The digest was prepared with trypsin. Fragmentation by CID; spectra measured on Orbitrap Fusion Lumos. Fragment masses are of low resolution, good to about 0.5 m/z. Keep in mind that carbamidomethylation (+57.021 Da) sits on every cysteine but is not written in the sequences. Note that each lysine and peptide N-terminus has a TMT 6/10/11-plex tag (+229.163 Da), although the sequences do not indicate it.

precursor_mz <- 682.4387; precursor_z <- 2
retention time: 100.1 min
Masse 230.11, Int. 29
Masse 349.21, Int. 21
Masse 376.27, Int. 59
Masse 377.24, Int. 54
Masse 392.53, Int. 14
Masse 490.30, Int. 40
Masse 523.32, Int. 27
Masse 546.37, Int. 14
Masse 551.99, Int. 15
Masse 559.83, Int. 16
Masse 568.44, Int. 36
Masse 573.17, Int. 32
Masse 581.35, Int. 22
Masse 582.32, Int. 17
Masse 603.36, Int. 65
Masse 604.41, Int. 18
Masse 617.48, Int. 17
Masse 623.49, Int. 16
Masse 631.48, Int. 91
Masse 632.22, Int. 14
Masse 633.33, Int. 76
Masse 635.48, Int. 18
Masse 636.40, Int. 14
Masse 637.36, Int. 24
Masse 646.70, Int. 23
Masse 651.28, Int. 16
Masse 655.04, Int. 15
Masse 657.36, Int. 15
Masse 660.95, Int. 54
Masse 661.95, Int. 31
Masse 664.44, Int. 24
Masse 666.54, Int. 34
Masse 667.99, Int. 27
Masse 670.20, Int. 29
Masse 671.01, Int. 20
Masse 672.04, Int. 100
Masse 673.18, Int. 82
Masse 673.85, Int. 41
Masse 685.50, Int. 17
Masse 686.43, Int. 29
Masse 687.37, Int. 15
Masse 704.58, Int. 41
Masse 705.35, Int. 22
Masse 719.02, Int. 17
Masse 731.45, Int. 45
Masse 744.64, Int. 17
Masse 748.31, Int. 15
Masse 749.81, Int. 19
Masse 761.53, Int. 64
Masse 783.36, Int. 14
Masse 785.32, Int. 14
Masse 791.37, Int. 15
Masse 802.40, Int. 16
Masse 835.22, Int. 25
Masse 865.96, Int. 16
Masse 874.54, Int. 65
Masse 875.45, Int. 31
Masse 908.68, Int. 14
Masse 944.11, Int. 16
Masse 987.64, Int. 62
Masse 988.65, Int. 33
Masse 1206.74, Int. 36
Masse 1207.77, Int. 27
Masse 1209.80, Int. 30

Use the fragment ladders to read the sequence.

Precursor m/z = 682.4387, charge = 2+, neutral mass = 1362.863 Da.

y ladder, read from the C-terminal end, beginning with water plus a proton (19.018):
y1 376.27: +357.25 = K(+229.16)
y3 546.37: +170.10 = a gap that could be A + V, or G + L/I
y4 633.33: +86.96 = S
y5 761.53: +128.20 = Q
y6 874.54: +113.01 = L/I
y7 987.64: +113.10 = L/I
The last y ion falls 376.23 short of MH+, which corresponds to F with the terminal +229.16

In the b series, reading runs from the N-terminus and begins at a proton (1.007):
b2 490.30: +489.29 = a gap that could be E + M, or F + L/I, or L/I + M(+15.99), or P + Y, after taking off the terminal +229.16
b3 603.36: +113.06 = L/I
b4 731.45: +128.09 = Q

So far the sequence reads FLLQS{170.10}K, with masses in place of the unread parts. Mass does not tell L from I, so L stands for either.

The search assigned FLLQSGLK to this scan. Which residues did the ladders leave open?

The gap of 170.10 is GL, calculated 170.106.
Peptide mass: 1362.864 Da (calculated).

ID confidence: secure, 99%
Assignments: a1 = 349.21, y1 = 376.27, b2 = 490.30, y3 = 546.37, b3 = 603.36, b3 13C = 604.41, y4 = 633.33, b4 = 731.45, y5 = 761.53, y6 = 874.54, y7 = 987.64